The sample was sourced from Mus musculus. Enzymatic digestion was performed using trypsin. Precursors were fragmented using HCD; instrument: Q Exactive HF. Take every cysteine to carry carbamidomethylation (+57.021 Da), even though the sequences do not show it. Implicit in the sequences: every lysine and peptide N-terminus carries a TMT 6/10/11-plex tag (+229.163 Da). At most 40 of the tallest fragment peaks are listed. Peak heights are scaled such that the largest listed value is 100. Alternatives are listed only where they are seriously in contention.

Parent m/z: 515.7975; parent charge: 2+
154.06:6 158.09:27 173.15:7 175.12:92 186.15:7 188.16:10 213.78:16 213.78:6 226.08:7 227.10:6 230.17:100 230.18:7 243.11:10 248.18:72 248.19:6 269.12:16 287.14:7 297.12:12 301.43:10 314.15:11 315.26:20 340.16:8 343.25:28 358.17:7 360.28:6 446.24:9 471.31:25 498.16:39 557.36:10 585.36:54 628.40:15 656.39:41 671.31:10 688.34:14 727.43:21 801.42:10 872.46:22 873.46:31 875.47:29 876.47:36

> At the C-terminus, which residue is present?
The residue is arginine (R).

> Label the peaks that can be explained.
175.12 is y1, 446.24 is y4, 688.34 is y6, 343.25 is b1, 471.31 is b2, 585.36 is b3, 656.39 is b4, 727.43 is b5, 158.09 is y1-NH3, 287.14 is y2-NH3, 358.17 is y3-NH3, 671.31 is y6-NH3, 315.26 is a1, 557.36 is a3, 628.40 is a4, 243.11 is int. QN, 314.15 is int. QNA, 230.17 is cleaved tag

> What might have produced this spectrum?
LQNAAER
Est. probability: 0.99